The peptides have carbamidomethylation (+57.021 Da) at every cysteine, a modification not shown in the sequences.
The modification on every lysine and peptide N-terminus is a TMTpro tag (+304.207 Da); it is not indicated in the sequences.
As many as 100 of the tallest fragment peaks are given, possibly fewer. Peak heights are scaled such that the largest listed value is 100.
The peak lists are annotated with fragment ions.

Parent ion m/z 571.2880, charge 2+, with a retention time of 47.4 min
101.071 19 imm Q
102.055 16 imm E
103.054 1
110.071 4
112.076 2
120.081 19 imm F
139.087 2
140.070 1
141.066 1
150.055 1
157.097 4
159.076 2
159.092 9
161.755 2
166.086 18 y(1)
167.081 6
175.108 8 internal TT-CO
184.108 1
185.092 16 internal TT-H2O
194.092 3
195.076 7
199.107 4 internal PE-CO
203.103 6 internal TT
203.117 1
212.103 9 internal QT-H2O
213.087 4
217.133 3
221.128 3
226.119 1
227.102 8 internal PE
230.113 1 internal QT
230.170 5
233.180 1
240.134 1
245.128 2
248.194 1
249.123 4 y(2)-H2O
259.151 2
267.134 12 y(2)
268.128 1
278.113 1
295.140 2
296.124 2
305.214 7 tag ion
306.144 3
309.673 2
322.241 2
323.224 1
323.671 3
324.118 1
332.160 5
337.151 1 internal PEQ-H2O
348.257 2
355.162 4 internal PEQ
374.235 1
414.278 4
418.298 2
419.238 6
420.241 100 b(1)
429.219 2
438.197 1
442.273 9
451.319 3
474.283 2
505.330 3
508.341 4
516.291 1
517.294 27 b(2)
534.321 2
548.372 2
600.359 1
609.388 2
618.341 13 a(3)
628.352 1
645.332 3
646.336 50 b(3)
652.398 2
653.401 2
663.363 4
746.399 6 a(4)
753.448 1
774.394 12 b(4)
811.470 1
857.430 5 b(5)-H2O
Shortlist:
#1 DPEQTTF	almost certain, 98%
Modified residues: only the fixed ones; Chemical formula: C44[13C]7H77N9[15N]2O18; Calculated monoisotopic mass: 1140.5624 Da; Share of listed intensity explained: 70%; Protein: ATPase GET3 (GET3, O43681); Neutral mass: 1140.561 Da

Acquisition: Organism of origin: Homo sapiens. Protease for the digest: trypsin. Mass spectrometer Q Exactive, fragmentation HCD.